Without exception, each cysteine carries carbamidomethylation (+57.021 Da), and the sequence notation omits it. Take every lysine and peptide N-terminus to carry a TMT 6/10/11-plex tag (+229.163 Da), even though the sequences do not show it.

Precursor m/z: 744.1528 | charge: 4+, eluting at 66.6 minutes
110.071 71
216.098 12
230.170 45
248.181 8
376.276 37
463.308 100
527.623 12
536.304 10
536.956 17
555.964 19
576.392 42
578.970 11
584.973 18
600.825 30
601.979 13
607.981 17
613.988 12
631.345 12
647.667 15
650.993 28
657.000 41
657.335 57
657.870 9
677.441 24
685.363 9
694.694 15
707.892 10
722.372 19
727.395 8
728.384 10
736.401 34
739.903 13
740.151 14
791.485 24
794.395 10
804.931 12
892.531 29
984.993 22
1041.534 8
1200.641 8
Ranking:
1. VREEGTGLELTGHGSSEITNTLSK: 99%
Mods: only the fixed ones; Molecular formula: C120[13C]8H215N33[15N]2O45; Calculated mass: 2972.5820 Da; Precursor error: +0.0 ppm; Matched intensity: 82%; Cleavages seen: 15 of 23; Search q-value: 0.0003
Explained peaks:
| m/z | ion |
|---|---|
| 110.071 | imm H |
| 216.098 | TN internal |
| 230.170 | tag ion |
| 376.276 | y1 |
| 463.308 | y2 |
| 536.304 | b8++ |
| 536.956 | b13+++ |
| 555.964 | b14+++ |
| 576.392 | y3 |
| 584.973 | b15+++ |
| 600.825 | b9++ |
| 613.988 | b16+++ |
| 657.000 | b17+++ |
| 657.335 | b17+++ isotope |
| 677.441 | y4 |
| 694.694 | b18+++ |
| 707.892 | b11++ |
| 727.395 | b12-H2O++ |
| 728.384 | b19+++ |
| 736.401 | b12++ |
| 739.903 | p-NH3++++ |
| 740.151 | p-NH3++++ isotope |
| 791.485 | y5 |
| 804.931 | b13++ |
| 892.531 | y6 |
| 984.993 | b17++ |
| 1041.534 | b18++ |
| 1200.641 | b9 |

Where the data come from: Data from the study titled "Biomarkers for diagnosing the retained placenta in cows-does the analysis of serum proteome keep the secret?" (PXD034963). The sample analysed here came from Bos taurus. Sample details: material: serum; time: 12-24 h after calving; mixed groups: retained placenta and physiologic puerperium samples plus pooled internal standard. The proteins underwent trypsin digestion. MS used: Q Exactive.